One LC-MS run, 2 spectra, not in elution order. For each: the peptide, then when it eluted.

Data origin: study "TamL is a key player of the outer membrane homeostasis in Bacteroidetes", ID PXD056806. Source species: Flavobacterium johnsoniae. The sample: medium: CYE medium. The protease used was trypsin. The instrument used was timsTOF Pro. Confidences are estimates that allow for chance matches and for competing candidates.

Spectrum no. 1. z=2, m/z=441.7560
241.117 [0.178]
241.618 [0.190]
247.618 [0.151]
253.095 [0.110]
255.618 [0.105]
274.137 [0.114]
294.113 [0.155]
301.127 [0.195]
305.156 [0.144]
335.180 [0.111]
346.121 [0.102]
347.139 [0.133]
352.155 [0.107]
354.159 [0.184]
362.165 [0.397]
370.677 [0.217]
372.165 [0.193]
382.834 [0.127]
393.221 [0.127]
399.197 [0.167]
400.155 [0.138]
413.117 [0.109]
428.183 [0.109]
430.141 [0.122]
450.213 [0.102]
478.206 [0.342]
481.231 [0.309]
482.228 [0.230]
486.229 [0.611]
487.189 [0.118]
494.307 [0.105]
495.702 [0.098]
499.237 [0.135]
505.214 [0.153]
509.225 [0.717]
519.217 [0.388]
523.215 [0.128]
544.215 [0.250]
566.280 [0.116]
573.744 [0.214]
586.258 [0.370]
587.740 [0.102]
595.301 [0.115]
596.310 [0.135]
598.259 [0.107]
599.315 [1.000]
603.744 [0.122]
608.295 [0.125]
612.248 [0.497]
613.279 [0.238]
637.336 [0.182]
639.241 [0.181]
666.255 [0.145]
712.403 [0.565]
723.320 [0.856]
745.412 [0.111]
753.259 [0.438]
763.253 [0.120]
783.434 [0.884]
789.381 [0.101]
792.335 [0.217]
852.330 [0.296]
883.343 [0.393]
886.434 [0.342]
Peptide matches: {"VALLSHDK": "firm"}
Annotated peaks: {"y3": 399.197, "y4": 486.229, "y5": 599.315, "y6": 712.403, "y7": 783.434}
RT: 15.8 min

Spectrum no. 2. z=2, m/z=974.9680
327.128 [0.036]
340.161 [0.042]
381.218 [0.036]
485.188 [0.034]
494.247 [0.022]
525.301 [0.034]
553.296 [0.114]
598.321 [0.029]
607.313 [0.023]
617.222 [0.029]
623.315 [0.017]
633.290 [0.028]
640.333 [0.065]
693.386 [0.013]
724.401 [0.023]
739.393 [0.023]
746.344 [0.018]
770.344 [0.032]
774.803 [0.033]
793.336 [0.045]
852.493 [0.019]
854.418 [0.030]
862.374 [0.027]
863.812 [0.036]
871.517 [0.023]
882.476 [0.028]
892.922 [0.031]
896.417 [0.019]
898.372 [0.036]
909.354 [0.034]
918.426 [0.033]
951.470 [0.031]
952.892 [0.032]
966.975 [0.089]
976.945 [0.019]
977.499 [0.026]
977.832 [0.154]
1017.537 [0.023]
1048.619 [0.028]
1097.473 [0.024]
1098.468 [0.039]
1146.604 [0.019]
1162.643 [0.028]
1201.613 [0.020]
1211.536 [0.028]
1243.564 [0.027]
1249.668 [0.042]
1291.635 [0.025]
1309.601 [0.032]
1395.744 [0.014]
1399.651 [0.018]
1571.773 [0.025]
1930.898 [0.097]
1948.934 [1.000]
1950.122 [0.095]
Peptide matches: {"IPNDISVISFDDHDSFK": "firm"}
Annotated peaks: {"y3": 381.218, "y5": 633.290, "y9": 1097.473, "y11": 1309.601, "y16++": 918.426, "b5": 553.296, "b6": 640.333, "b7": 739.393, "b8": 852.493, "b11": 1201.613, "b6-NH3": 623.315, "b16-H2O++": 892.922, "a5": 525.301, "precursor": 1948.934}
RT: 69.3 min